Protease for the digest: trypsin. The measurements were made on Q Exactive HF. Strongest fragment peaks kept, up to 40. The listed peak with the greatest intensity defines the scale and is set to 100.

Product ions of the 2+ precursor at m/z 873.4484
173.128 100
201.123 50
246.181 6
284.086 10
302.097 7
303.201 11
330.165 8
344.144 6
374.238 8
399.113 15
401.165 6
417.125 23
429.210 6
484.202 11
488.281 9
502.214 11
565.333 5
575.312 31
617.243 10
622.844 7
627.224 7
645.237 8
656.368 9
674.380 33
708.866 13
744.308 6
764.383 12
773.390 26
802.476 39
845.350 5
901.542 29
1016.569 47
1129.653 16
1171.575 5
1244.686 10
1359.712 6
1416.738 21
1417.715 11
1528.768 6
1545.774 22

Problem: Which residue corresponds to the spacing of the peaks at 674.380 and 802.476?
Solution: Subtraction gives 128.096, which matches the residue mass of lysine (K) (128.095).

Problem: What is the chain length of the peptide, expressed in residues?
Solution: 17 amino acid residues.

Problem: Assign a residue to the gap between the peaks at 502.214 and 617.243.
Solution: The interval measures 115.029 and matches aspartate (D), residue mass 115.027.

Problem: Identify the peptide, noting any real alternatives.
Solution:
1) TVEGDDIDVKVSNAGVK (99%)

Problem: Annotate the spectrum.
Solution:
a2	173.13
b2	201.12
y2	246.18
internal EGD-H2O	284.09
internal EGD	302.10
y3	303.20
b3	330.17
internal DDI	344.14
y4	374.24
internal VEGD	401.17
internal EGDD	417.13
b5-H2O	484.20
y5	488.28
b5	502.21
y11++	565.33
y6	575.31
b6	617.24
y12++	622.84
y7-H2O	656.37
y7	674.38
y14++	708.87
y15-H2O++	764.38
y15++	773.39
y8	802.48
b8	845.35
y9	901.54
y10	1016.57
y11	1129.65
b11	1171.58
y12	1244.69
y13	1359.71
y14	1416.74
y15	1545.77

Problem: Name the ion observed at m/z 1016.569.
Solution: m/z 1016.569 represents y10, namely the last 10 residues (DVKVSNAGVK), charge 1+.

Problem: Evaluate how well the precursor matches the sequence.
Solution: Calc. m/z 873.4494, error -1.2 ppm.

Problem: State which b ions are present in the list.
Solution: b2, b3, b5, b6, b8 and b11.